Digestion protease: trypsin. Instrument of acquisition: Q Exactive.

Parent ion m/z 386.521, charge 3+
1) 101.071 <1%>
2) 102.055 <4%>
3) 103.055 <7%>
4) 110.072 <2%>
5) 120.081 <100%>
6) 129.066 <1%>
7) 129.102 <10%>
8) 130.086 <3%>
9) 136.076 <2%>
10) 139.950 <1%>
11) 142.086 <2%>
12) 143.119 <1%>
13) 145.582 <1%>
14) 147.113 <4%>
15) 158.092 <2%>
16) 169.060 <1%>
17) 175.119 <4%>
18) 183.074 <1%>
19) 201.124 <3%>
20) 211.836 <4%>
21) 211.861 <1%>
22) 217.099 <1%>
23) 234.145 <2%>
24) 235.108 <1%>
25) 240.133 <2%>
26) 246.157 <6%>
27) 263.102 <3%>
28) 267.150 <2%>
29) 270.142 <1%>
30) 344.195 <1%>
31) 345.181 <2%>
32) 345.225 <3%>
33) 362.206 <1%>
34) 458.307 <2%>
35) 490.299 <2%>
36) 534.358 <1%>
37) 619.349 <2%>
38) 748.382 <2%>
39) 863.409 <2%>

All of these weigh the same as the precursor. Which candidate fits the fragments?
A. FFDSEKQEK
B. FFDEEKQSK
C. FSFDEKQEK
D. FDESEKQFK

The answer is B. How many b and y ions match? 3 for A, 7 for B, 2 for C and 2 for D.

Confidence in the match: very strong
Peak assignments: 101.07 is immonium Q, 102.06 is immonium E, 120.08 is immonium F, 129.10 is y1-H2O, 130.09 is y1-NH3, 147.11 is y1, 234.15 is y2, 235.11 is internal-FD-CO, 263.10 is internal-FD, 267.15 is a2, 344.20 is y3-H2O, 345.18 is y3-NH3, 362.21 is y3, 490.30 is y4, 619.35 is y5, 748.38 is y6, 863.41 is y7